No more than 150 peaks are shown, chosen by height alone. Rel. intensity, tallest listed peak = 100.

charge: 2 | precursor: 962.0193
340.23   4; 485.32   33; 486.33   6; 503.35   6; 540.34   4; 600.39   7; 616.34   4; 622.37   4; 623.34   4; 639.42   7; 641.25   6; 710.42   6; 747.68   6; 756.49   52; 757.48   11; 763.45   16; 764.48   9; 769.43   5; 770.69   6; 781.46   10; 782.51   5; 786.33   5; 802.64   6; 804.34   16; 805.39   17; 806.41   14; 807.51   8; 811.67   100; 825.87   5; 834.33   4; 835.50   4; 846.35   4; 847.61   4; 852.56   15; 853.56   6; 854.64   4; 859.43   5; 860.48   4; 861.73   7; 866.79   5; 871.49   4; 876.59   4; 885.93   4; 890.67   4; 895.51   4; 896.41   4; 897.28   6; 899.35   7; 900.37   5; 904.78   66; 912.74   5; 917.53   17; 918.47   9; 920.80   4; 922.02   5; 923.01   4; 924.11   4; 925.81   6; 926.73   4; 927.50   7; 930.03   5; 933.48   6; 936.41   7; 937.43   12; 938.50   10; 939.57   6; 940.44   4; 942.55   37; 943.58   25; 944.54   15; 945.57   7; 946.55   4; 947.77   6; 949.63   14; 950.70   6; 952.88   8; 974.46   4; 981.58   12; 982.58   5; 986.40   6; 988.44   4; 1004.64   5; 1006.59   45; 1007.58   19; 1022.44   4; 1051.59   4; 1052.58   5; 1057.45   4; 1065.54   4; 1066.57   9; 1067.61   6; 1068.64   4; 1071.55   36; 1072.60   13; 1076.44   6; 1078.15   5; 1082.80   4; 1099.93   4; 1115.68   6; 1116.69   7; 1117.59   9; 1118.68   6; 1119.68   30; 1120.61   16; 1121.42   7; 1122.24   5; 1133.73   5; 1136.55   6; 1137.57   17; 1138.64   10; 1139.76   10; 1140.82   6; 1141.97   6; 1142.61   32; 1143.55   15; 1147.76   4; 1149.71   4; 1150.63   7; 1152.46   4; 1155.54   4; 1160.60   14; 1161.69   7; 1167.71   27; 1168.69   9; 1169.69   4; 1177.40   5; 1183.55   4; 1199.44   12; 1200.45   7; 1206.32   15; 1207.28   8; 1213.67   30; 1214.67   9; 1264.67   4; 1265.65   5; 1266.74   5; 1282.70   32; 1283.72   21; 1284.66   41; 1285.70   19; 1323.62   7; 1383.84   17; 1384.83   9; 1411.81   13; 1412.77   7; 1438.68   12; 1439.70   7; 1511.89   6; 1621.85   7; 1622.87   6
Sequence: LGQLQVAAAEWPELELR
How sure: near certain
PTMs: none
Protein: Uncharacterized protein (CHLRE_12g522000v5, A0A2K3D457)
Position in protein: 999-1015
Protein's organism: Chlamydomonas reinhardtii
Order not fixed by the main ion series: L1-L4, E13-R17
Ion assignments:
540.34: b5
622.37: b6-NH3
639.42: b6
710.42: b7
756.49: y6
757.48: y6 M+1
763.45: b8-H2O
781.46: b8
782.51: b8 M+1
852.56: b9
853.56: b9 M+1
942.55: y7
943.58: y7 M+1
981.58: b10
982.58: b10 M+1
1071.55: y8
1072.60: y8 M+1
1142.61: y9
1143.55: y9 M+1
1149.71: b11-H2O
1150.63: b11-NH3
1167.71: b11
1168.69: b11 M+1
1213.67: y10
1214.67: y10 M+1
1264.67: b12
1266.74: y11-H2O
1284.66: y11
1285.70: y11 M+1
1383.84: y12
1384.83: y12 M+1
1511.89: y13

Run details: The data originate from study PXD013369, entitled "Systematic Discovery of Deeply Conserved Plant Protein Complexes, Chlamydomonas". This sample is of Chlamydomonas reinhardtii origin. Recorded for this sample: run type: fraction series; material: whole cells; fraction: 50. The enzyme used for digestion was trypsin. Fragmented by CID. MS2 resolution: low (0.5 m/z tolerance).